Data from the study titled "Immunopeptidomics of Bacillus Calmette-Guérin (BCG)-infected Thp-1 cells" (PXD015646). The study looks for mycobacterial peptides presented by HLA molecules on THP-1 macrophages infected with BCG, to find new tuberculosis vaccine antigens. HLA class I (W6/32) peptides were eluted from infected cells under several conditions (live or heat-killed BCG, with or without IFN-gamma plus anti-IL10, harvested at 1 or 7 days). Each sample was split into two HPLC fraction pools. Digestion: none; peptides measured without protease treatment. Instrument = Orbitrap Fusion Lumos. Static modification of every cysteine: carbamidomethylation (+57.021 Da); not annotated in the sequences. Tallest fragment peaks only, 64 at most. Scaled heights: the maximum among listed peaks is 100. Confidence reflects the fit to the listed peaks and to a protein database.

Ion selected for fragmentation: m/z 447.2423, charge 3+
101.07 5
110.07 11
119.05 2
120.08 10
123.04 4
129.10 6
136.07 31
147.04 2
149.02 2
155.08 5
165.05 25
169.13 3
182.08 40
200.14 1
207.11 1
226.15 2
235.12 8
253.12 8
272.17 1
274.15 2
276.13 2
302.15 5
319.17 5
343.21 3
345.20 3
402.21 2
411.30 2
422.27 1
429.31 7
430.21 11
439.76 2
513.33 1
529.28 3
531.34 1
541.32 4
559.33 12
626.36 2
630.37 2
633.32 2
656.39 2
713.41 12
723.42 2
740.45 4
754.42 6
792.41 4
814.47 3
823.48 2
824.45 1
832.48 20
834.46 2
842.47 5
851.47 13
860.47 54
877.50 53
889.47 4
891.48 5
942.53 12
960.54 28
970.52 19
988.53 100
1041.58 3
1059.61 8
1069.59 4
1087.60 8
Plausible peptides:
1. HPKPVPGFQVAY (prob. 0.99)
Modifications: none | Calculated monoisotopic mass: 1338.7085 Da | Error: -2.5 ppm | Intensity explained: 67% | Source protein: Ribosomal RNA-processing protein 7 homolog A (RRP7A, Q9Y3A4) | Protein positions: 109-120 | Neutral mass: 1338.705 Da | Stretches of unproven order: H1-P2, K3-V5
What each peak is: imm(Q) = 101.07, imm(H) = 110.07, imm(F) = 120.08, imm(Y) = 136.07, internal PG = 155.08, y1 = 182.08, internal PK = 226.15, b2 = 235.12, y2 = 253.12, internal FQ = 276.13, internal PGF = 302.15, b3-H2O = 345.20, internal PKPV = 422.27, internal PGFQ = 430.21, internal PGFQV = 529.28, a5 = 531.34, b5-H2O = 541.32, b5 = 559.33, b6 = 656.39, b7 = 713.41, a8 = 832.48, b8-H2O = 842.47, b8 = 860.47, a9 = 960.54, b9-H2O = 970.52, b9 = 988.53, b10-H2O = 1069.59, b10 = 1087.60